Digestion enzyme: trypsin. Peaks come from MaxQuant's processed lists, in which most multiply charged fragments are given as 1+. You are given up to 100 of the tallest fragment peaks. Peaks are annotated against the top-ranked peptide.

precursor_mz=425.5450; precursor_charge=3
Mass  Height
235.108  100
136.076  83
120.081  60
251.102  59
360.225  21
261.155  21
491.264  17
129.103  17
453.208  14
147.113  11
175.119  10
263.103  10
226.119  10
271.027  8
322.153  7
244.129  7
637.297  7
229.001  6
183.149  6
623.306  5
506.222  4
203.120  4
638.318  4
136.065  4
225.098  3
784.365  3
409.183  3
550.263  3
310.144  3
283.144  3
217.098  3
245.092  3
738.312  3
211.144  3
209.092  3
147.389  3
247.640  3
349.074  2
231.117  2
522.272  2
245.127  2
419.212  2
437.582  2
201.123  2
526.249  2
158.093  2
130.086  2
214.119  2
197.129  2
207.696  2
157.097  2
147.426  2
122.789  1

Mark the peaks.
147.113 = y1, 261.155 = y2, 360.225 = y3, 491.264 = y4, 322.153 = b3, 409.183 = b4, 522.272 = b5, 637.297 = b6, 784.365 = b7, 129.103 = y1-H2O, 130.086 = y1-NH3, 244.129 = y2-NH3, 310.144 = b6-H2O^2, 157.097 = a2, 453.208 = HSLD internal, 550.263 = PHSLD internal, 120.081 = Imm-F

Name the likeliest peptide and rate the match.
SPHSLDFMVNK
Conf.: near certain, 99%

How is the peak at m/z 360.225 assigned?
You are looking at y3 at m/z 360.225, which corresponds to the last 3 residues (VNK), charge 1+.